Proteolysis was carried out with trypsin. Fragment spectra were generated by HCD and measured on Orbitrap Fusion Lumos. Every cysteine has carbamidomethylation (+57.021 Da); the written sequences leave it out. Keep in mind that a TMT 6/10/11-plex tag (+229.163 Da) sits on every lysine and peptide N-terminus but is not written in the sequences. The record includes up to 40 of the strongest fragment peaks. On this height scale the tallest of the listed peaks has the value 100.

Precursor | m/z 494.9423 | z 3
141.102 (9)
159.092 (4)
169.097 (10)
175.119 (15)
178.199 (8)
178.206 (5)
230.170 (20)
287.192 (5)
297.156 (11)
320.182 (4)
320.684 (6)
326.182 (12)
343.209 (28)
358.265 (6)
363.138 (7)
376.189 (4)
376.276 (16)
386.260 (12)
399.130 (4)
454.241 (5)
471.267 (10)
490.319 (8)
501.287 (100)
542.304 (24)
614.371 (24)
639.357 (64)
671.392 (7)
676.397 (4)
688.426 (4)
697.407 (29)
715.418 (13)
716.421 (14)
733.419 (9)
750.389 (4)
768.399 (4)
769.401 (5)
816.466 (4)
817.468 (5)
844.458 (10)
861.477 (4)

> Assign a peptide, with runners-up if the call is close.
GVDLTEPAQPAR (almost certain)

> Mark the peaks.
501.287 b3
639.357 y6
697.407 b5-H2O
343.209 y3
614.371 b4
542.304 y5
230.170 cleaved tag
175.119 y1
715.418 b5
326.182 y3-NH3
386.260 b2
297.156 internal-PAQ
844.458 b6
471.267 y4
169.097 internal-PA
141.102 internal-PA-CO
358.265 a2
287.192 b1
454.241 y4-NH3
750.389 y7-H2O
320.182 y6^2+
816.466 a6
768.399 y7
376.189 y7-NH3^2+

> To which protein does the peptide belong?
Ras-related protein Rab-5A (Rab5a, Q9CQD1), residues 198 to 209.